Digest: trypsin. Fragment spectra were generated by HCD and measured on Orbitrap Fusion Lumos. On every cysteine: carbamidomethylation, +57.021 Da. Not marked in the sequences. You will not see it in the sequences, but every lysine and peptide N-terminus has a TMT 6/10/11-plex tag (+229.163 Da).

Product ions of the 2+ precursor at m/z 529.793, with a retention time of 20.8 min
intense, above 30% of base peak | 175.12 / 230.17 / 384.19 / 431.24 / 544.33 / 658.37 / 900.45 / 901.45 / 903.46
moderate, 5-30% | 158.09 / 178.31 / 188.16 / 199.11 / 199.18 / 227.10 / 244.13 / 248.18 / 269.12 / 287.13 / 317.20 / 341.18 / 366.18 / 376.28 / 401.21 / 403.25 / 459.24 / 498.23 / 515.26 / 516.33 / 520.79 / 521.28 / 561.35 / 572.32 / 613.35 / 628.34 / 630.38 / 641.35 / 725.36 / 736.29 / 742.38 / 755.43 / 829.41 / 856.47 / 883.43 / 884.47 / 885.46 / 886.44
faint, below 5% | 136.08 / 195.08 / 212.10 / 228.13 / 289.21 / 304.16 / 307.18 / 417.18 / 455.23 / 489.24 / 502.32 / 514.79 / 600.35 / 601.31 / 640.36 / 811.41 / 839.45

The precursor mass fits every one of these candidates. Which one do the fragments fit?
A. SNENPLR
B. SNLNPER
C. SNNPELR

The answer is B, SNLNPER. Compare the matched b and y ions: 6 for A, 12 for B and 6 for C.

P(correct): 99%
Fragment annotation: [(158.09, "y1-NH3"), (175.12, "y1"), (199.11, "int PE-CO"), (212.10, "int NP"), (227.10, "int PE"), (228.13, "int NL"), (230.17, "intact tag"), (287.13, "y2-NH3"), (289.21, "a1"), (304.16, "y2"), (317.20, "b1"), (384.19, "y3-NH3"), (401.21, "y3"), (403.25, "a2"), (431.24, "b2"), (498.23, "y4-NH3"), (515.26, "y4"), (516.33, "a3"), (520.79, "p-H2O++"), (521.28, "p-NH3++"), (544.33, "b3"), (628.34, "y5"), (630.38, "a4"), (640.36, "b4-H2O"), (641.35, "b4-NH3"), (658.37, "b4"), (725.36, "y6-NH3"), (742.38, "y6"), (755.43, "b5"), (856.47, "a6"), (884.47, "b6")]